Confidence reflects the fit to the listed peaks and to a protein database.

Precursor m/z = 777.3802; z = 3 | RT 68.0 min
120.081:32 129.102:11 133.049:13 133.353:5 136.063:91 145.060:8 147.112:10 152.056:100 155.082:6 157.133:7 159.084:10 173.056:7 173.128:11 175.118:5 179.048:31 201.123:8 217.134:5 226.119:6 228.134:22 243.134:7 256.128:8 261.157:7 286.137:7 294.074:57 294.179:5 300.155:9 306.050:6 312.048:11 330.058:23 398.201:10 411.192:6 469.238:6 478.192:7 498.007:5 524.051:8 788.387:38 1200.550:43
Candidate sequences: unknown

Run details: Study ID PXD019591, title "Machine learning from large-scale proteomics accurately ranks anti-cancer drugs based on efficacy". organism=Homo sapiens. Urea lysis, trypsin digestion, Oasis HLB desalting, TiO2 phosphopeptide enrichment; LC-MS/MS on Dionex UltiMate 3000 with Q Exactive Plus, 60 min gradient, data-dependent HCD acquisition. Experimental condition: material: cancer cell line. Digestion was done with trypsin. Spectra from Q Exactive Plus.